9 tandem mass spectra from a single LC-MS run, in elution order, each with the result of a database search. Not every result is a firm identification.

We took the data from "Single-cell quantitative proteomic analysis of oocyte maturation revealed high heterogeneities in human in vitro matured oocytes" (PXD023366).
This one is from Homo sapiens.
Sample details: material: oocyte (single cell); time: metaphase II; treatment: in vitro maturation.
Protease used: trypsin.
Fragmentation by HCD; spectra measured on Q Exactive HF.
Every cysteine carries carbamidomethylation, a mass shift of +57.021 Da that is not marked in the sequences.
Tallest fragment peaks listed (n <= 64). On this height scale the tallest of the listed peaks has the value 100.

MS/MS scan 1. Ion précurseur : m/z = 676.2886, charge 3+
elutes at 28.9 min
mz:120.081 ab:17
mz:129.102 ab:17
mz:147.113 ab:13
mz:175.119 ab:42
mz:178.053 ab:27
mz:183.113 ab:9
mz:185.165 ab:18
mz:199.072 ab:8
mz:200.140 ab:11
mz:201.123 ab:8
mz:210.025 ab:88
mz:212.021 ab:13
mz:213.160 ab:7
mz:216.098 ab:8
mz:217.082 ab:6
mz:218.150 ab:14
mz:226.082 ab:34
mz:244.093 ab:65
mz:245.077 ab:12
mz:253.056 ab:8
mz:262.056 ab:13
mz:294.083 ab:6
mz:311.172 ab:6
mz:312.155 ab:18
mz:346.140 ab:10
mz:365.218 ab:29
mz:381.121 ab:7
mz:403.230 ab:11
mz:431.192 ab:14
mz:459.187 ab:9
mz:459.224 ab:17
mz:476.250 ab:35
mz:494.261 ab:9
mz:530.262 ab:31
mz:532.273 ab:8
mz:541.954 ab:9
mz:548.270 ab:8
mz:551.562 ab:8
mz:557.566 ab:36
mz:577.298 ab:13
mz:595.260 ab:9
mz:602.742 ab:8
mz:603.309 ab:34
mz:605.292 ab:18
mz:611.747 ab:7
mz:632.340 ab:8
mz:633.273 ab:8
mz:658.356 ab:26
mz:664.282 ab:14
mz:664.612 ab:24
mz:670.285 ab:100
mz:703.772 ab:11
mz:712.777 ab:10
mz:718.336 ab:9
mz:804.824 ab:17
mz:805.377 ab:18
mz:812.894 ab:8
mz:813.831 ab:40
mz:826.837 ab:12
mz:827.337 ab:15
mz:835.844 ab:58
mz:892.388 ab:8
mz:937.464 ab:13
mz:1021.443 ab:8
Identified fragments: y1 (175.119), y3 (403.230), y4 (532.273), y5 (603.309), y6 (718.336), y9 (1021.443), y15++ (835.844), y15+++ (557.566), y16++ (892.388), y16+++ (595.260), y17+++ (633.273), b2 (244.093), y15-H2O++ (826.837), y15-NH3++ (827.337), b2-H2O (226.082), a2 (216.098), parent-H2O+++ (670.285)
Candidate: ENLPENVTASESDAEVER with a calcium ion in place of two protons (+37.947 Da); the site is not settled (prob. 90%)
Neutral mass: 2025.844 Da

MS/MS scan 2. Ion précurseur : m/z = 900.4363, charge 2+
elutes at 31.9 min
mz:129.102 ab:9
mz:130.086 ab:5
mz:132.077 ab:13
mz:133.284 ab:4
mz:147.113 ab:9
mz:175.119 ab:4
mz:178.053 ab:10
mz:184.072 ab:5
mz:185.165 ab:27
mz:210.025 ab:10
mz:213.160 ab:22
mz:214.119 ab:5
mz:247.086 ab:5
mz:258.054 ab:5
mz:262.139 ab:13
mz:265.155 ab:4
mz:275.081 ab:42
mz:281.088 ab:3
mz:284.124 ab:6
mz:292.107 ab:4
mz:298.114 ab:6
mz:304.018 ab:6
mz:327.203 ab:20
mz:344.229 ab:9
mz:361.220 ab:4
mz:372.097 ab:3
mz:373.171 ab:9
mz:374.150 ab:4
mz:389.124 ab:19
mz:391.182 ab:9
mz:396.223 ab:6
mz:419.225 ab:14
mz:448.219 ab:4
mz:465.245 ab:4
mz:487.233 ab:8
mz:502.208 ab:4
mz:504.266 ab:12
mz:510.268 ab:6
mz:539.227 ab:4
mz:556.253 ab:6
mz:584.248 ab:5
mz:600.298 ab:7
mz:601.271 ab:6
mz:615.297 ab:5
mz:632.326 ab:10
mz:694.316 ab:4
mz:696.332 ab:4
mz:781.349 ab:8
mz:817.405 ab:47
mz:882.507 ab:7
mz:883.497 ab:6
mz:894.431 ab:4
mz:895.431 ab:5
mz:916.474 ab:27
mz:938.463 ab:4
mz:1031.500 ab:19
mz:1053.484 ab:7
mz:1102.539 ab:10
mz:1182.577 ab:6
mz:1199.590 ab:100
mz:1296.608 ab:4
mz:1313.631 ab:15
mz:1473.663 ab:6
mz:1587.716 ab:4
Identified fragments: y1 (147.113), y2 (262.139), y3 (391.182), y4 (504.266), y5 (632.326), y7 (817.405), y8 (916.474), y9 (1031.500), y10 (1102.539), y11 (1199.590), y11++ (600.298), y12 (1313.631), y13 (1473.663), y14 (1587.716), b2 (213.160), b3 (327.203), b4 (487.233), b5 (601.271), b12 (1296.608), y1-H2O (129.102), y1-NH3 (130.086), y3-H2O (373.171), y5-NH3 (615.297), b5-NH3 (584.248), a2 (185.165), int VN (214.119), int NC-CO (247.086), int NC (275.081), int PAD (284.124), int VNC (374.150), int NCN (389.124)
Candidate: LVNCNPADVGQQLEDK (prob. 99%)
Calculated mass: 1798.8520 Da
Mass error: +3.4 ppm
Intensity explained: 72%
Neutral mass: 1798.858 Da
Termini: one end was not made by the enzyme

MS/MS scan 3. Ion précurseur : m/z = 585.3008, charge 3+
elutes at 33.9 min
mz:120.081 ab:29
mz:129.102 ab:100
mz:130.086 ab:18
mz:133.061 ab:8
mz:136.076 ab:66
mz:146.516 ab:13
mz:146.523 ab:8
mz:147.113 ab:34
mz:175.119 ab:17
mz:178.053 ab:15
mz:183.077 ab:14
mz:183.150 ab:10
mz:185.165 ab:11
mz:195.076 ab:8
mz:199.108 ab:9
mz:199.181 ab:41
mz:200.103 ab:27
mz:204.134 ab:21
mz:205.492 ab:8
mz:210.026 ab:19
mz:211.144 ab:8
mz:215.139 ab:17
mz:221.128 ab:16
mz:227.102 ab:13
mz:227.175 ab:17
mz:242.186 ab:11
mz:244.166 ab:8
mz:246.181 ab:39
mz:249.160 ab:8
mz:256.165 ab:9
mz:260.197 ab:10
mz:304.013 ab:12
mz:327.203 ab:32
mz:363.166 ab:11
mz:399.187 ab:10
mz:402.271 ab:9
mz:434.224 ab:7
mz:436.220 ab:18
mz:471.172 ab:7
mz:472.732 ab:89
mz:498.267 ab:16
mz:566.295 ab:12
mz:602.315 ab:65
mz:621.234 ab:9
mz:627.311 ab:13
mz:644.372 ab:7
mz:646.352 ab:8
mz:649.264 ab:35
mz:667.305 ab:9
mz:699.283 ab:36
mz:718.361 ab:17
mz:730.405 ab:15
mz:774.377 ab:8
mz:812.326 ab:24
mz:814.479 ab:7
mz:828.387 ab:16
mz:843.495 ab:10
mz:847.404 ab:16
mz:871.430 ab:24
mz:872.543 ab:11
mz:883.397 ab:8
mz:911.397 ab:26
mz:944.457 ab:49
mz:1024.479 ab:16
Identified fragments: y1 (147.113), y2 (204.134), y4 (434.224), y6 (602.315), y7 (730.405), y8 (843.495), b5 (649.264), b6 (812.326), b7 (911.397), b8 (1024.479), y1-H2O (129.102), y1-NH3 (130.086), a7 (883.397), int PATE (399.187), imm. Y (136.076)
Candidate: M[Oxidation]YLNE[Dehydrated]YVLKPATEGK (prob. 85%); alternatively something unlisted (prob. 15%)
Calculated mass: 1752.8757 Da
Mass error: +2.8 ppm
Intensity explained: 35%
Neutral mass: 1752.881 Da

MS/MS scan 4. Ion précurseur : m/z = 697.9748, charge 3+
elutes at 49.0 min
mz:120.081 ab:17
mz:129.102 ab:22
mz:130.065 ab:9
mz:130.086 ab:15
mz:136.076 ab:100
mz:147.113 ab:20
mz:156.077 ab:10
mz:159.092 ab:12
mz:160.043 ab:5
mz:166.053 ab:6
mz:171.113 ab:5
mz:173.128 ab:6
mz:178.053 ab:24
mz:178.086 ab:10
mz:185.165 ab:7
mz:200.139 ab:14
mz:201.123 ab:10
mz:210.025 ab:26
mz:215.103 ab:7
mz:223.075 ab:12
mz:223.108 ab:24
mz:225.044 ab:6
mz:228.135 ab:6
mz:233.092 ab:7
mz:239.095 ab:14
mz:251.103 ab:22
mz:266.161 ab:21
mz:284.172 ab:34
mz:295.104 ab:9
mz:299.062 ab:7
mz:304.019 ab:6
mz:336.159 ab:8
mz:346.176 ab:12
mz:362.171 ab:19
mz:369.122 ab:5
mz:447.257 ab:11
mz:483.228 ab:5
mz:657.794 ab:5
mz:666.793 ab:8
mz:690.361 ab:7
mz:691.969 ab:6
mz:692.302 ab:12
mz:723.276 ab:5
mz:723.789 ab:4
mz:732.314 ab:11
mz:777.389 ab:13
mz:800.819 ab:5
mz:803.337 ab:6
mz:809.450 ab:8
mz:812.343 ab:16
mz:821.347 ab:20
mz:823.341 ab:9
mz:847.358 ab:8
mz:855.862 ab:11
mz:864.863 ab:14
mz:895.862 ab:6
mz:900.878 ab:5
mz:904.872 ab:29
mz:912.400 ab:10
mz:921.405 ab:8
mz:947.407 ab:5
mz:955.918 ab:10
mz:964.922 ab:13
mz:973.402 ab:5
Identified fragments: y1 (147.113), y2 (284.172), y14++ (821.347), y15++ (864.863), y16++ (921.405), y17++ (964.922), b2 (251.103), b17++ (973.402), y1-H2O (129.102), y1-NH3 (130.086), y2-H2O (266.161), y14-H2O++ (812.343), y15-H2O++ (855.862), y16-H2O++ (912.400), y17-H2O++ (955.918), b2-H2O (233.092), b3-H2O (346.176), a2 (223.108), parent-H2O+++ (691.969), parent-NH3+++ (692.302), int GI (171.113), int SL-CO (173.128), int SL (201.123), int GIG (228.135), imm. Y (136.076)
Candidate: YSLSPGIGYMIQDTEDHK plus a potassium ion in place of a proton (+37.956 Da), site not determined (prob. 40%); alternatively something unlisted (prob. 60%)
Neutral mass: 2090.903 Da

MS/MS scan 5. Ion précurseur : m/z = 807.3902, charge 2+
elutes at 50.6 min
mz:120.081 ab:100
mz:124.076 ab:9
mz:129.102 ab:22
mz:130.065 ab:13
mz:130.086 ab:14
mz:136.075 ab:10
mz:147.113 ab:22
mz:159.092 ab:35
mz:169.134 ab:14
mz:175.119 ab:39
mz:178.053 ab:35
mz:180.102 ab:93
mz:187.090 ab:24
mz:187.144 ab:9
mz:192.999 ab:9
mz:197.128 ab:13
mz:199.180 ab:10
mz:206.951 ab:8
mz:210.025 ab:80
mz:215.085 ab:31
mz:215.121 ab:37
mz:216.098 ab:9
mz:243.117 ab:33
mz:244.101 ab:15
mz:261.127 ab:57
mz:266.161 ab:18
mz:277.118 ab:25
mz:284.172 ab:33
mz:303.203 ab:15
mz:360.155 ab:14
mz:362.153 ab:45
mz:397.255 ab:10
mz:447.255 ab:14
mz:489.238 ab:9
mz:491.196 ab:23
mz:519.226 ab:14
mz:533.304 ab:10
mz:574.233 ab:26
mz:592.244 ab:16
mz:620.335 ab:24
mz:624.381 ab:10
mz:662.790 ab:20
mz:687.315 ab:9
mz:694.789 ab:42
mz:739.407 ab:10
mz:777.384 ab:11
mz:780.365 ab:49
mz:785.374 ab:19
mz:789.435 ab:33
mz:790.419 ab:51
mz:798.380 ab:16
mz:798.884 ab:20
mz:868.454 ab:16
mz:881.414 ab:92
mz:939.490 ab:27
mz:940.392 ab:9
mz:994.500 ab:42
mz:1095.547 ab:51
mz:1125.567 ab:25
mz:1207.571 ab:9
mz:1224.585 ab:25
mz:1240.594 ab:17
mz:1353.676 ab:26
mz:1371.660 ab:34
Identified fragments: no assignments
Candidate: no peptide assigned
Neutral mass: 1612.766 Da

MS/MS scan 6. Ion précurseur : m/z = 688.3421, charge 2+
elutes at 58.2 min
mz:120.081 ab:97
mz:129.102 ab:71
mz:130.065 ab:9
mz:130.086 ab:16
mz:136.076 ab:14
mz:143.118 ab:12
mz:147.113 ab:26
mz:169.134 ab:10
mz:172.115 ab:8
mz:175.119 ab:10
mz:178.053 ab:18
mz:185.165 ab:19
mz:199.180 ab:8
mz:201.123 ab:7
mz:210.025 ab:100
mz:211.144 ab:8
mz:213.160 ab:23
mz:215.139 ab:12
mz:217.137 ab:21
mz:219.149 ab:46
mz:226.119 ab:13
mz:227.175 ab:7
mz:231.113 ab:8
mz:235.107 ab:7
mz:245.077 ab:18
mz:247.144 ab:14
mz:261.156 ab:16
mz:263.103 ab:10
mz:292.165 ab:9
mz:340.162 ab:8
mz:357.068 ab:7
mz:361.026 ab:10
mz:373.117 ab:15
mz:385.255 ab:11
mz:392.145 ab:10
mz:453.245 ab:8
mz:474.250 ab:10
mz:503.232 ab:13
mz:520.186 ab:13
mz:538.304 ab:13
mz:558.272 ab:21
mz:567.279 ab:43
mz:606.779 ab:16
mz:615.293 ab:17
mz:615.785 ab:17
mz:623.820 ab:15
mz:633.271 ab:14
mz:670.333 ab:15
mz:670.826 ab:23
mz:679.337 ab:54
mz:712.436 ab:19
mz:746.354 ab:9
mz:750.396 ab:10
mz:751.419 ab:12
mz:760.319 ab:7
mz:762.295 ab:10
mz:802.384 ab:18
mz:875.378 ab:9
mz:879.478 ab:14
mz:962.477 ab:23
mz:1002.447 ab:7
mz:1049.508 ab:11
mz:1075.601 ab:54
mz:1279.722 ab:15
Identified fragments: y1 (147.113), y2 (261.156), y10++ (567.279), y11++ (623.820), b7 (760.319), b9 (1002.447), y1-H2O (129.102), y1-NH3 (130.086), y10-H2O++ (558.272), a2 (215.139), parent-H2O++ (679.337)
Candidate: ELPPGVEELLNK with a calcium ion in place of two protons (+37.947 Da) (unlocalised) (prob. 90%)
Neutral mass: 1374.670 Da

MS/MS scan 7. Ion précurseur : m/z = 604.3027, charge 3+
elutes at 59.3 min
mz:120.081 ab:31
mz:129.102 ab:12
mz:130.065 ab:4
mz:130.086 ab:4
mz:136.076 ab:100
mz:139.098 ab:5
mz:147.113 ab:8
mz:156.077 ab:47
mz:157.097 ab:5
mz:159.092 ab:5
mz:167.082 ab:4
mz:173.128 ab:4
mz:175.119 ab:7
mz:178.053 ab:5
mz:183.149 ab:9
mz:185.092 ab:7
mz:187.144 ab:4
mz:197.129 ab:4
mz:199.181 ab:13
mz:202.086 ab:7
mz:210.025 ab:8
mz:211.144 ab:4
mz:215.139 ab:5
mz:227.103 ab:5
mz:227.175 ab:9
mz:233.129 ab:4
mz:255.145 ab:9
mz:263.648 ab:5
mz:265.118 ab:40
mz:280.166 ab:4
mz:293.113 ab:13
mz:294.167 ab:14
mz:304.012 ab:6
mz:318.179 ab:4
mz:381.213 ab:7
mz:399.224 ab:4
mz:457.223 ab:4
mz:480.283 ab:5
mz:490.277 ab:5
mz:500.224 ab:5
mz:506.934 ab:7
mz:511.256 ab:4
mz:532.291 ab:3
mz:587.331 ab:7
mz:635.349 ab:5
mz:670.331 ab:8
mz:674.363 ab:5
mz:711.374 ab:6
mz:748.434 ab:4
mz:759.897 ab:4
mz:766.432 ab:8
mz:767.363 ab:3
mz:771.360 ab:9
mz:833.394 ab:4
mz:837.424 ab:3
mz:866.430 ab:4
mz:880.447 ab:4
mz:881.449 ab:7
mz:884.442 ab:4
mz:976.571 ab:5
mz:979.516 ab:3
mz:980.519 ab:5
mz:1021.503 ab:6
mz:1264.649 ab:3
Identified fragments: y1 (156.077), y2 (255.145), y4 (457.223), y6 (771.360), y7 (884.442), y8 (1021.503), y8++ (511.256), y12++ (711.374), y13++ (759.897), y13+++ (506.934), b2 (293.113), a2 (265.118), int PS-CO (157.097), int PS-H2O (167.082), int PS (185.092), int IT-CO (187.144), int IT-H2O (197.129), int IT (215.139), int EP (227.103), int PSIT (399.224), int PSITVH (635.349), imm. Y (136.076), imm. W (159.092)
Candidate: YEPSITVHLWQMAVH (prob. 99%)
Calculated mass: 1809.8872 Da
Mass error: -0.5 ppm
Intensity explained: 53%
Neutral mass: 1809.886 Da
Termini: one end was not made by the enzyme

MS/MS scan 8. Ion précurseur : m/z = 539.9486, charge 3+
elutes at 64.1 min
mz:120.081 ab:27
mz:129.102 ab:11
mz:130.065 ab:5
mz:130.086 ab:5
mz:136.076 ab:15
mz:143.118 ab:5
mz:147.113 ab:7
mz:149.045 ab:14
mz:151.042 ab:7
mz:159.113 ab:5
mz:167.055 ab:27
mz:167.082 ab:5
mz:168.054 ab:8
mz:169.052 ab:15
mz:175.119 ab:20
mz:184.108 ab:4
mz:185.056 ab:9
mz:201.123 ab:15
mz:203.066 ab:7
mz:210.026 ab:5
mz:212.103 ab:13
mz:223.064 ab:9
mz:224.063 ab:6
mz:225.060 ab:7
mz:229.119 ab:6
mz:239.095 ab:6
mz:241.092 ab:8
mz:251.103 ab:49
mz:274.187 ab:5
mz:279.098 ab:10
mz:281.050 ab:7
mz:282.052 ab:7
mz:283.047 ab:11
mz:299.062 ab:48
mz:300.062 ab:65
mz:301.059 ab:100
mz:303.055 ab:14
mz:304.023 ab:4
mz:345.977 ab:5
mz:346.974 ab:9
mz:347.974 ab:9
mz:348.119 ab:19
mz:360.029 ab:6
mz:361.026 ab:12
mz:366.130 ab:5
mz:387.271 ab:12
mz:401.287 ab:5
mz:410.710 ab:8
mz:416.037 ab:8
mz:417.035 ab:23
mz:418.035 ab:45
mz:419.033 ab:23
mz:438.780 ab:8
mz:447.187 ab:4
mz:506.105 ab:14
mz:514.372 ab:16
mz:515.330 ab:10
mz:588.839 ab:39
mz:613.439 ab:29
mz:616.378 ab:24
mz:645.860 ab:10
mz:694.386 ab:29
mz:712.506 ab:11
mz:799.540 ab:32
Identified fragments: no assignments
Candidate: unknown
Neutral mass: 1616.824 Da

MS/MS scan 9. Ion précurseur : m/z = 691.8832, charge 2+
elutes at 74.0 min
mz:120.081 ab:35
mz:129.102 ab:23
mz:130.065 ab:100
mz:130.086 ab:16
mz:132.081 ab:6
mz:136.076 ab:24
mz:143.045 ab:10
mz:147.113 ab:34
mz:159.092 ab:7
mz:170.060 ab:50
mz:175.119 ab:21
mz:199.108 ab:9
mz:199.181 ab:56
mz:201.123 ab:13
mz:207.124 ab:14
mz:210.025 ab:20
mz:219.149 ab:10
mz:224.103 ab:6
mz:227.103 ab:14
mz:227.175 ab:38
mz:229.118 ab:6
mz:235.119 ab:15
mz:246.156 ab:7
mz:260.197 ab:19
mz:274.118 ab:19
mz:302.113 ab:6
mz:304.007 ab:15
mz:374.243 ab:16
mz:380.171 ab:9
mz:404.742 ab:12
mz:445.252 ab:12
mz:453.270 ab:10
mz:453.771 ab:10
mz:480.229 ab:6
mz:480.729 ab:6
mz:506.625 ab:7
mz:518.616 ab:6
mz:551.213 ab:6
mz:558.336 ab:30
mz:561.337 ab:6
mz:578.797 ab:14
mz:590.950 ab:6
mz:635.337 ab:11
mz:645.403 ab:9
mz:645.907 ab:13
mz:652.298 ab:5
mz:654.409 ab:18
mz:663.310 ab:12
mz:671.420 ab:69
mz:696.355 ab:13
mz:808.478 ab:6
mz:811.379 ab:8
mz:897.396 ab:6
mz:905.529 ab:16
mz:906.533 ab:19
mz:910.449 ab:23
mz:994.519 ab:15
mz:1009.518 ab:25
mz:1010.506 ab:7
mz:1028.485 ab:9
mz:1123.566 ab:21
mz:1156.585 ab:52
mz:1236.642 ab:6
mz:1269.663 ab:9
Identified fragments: y1 (147.113), y2 (260.197), y7 (811.379), y8 (910.449), y9 (1009.518), y10 (1156.585), y10++ (578.797), y11 (1269.663), y11++ (635.337), b2 (227.175), b3 (374.243), b9 (994.519), b10 (1123.566), b11 (1236.642), y1-H2O (129.102), y1-NH3 (130.086), a2 (199.181), imm. F (120.081)
Candidate: ILFVVDGLDELK + a sodium ion in place of a proton (+21.982 Da) (site open) (prob. 90%)
Neutral mass: 1381.752 Da